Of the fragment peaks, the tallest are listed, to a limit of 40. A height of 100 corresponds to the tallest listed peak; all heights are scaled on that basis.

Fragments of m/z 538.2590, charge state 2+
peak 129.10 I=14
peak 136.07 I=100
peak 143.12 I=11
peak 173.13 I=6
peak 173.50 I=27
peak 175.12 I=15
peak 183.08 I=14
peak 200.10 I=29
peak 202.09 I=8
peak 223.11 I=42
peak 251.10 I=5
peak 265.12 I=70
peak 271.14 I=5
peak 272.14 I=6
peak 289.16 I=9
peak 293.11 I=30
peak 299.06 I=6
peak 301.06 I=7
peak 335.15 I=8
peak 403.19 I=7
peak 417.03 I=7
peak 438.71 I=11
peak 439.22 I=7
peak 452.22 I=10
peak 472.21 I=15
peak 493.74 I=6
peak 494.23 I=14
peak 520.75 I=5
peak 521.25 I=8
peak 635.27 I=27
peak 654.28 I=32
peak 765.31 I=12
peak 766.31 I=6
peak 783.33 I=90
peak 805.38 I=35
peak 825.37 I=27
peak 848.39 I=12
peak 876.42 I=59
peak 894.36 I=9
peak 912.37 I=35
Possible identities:
1) AQAGLYHC(+57.02)R (very strong, 99%)
Mods: carbamidomethylation on C8 | Molecular formula: C45H70N16O13S | Monoisotopic mass: 1074.5029 Da | Precursor mass error: +0.5 ppm | Share of listed intensity explained: 40% | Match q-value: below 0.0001 | Organism: Mus musculus | Observed mass: 1074.503 Da
Fragment annotation: 136.07: Y immonium | 175.12: y1 | 183.08: b2-NH3 | 200.10: b2 | 271.14: b3 | 335.15: y2 | 403.19: y6++ | 438.71: y7++ | 472.21: y3 | 494.23: y8-NH3++ | 635.27: y4 | 805.38: y6 | 876.42: y7
Apparently also in the isolation window: YEEDSYNR, charge 2, m/z 538.22; its peaks: 289.16: y2 | 293.11: b2 | 452.22: y3 | 654.28: y5 | 783.33: y6 | 912.37: y7

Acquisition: The biological source of the sample is Mus musculus. Protein cleavage by trypsin. These are HCD spectra acquired on Orbitrap Fusion Lumos.